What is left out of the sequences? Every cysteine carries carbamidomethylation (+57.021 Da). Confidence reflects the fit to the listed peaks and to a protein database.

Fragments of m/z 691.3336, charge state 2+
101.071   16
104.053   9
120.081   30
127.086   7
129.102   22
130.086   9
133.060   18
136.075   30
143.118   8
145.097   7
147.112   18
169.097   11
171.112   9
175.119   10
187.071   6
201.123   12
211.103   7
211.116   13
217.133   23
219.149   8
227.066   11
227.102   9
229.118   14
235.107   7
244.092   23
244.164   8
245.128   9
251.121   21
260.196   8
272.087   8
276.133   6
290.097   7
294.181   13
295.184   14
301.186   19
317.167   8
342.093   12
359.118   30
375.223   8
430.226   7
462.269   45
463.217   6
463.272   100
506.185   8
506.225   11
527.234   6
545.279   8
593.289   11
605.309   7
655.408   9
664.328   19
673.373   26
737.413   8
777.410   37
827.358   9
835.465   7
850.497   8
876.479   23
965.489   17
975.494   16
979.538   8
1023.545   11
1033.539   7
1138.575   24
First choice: DQDFVLAYEGPK - 99%
PTMs: none
Theoretical neutral mass: 1380.6561 Da
Intensity explained: 39%
Neutral mass: 1380.653 Da
What each peak is: Q immonium 101.07, F immonium 120.08, y(1)-H2O+ 129.10, y(1)-NH3+ 130.09, Y immonium 136.08, y(1)+ 147.11, b(2)-NH3+ 227.07, b(2)+ 244.09, y(2)+ 244.16, y(3)+ 301.19, b(3)-NH3+ 342.09, b(3)+ 359.12, y(4)+ 430.23, b(4)+ 506.19, y(5)+ 593.29, y(6)+ 664.33, y(7)+ 777.41, y(8)+ 876.48, y(9)+ 1023.55, y(10)+ 1138.58

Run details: The sample analysed here came from Actinia fragacea. Recorded for this sample: material: nematocysts; extract: SDT buffer protein extract, trypsin digest. The digesting enzyme was trypsin. Instrument used: Q Exactive HF.